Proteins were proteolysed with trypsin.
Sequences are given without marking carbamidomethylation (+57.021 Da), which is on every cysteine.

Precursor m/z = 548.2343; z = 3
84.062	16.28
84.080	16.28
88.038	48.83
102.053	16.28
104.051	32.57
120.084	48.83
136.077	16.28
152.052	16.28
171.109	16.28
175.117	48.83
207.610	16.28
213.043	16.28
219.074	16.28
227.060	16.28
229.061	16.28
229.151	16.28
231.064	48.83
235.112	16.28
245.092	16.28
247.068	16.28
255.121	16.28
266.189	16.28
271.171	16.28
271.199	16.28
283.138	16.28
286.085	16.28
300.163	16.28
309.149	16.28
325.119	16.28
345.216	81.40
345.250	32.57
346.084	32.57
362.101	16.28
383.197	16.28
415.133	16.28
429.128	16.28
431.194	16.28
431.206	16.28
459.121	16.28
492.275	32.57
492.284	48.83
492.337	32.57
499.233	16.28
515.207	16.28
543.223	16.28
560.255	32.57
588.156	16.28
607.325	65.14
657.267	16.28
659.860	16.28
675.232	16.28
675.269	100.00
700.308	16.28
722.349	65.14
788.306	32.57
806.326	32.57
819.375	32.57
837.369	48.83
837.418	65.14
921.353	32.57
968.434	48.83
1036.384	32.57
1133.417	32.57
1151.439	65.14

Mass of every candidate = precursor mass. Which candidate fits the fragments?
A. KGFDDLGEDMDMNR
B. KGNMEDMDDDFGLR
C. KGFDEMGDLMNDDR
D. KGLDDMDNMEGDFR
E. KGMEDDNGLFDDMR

B fits best.

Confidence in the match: 99%
Identified fragments:
| m/z | ion |
|---|---|
| 84.08 | immonium K-NH3 |
| 88.04 | immonium D |
| 104.05 | immonium M |
| 175.12 | y1 |
| 271.17 | y2-NH3 |
| 283.14 | b3-NH3 |
| 300.16 | b3 |
| 362.10 | int. DMD |
| 431.21 | b4 |
| 492.28 | y4 |
| 543.22 | b5-NH3 |
| 560.26 | b5 |
| 607.33 | y5 |
| 657.27 | b6-H2O |
| 675.27 | b6 |
| 722.35 | y6 |
| 788.31 | b7-H2O |
| 806.33 | b7 |
| 819.38 | y7-H2O |
| 837.37 | y7 |
| 921.35 | b8 |
| 1036.38 | b9 |